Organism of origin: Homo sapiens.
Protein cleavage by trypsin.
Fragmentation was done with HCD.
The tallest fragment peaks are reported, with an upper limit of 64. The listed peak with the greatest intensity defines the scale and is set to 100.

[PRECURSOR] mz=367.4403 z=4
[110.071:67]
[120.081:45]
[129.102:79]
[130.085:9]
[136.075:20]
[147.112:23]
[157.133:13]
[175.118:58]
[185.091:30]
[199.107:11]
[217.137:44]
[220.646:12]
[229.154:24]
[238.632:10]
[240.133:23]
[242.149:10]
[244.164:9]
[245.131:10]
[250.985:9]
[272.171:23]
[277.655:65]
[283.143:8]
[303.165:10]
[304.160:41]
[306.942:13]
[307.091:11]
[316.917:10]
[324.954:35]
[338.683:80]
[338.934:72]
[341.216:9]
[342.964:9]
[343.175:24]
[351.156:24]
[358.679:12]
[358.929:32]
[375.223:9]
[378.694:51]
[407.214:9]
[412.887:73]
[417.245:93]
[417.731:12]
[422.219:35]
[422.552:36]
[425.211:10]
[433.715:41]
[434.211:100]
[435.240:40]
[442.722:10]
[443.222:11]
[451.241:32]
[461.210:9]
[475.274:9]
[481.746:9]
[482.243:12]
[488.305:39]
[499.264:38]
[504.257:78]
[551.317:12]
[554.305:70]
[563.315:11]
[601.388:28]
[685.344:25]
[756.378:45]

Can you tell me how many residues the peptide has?
Its length is 12 residues.

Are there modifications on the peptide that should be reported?
Modifications to report: none.

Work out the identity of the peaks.
175.12 y1+ +R
304.16 y2+ +E
417.25 y3+ +L
554.31 y4+ +H
277.66 y4++
685.34 y5+ +M
343.18 y5++
756.38 y6+ +A
378.69 y6++
442.72 y7++ +Q
499.26 y8++ +L
563.32 y9++ +K
451.24 y11+++ +PE
338.68 y11++++
433.72 y7-H2O++
434.21 y7-NH3++
185.09 a2+
242.15 int(LQ)
110.07 immonium H
338.93 y11++++ isotope
443.22 y7++ isotope

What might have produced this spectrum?
DPEKLQAMHLER - almost certain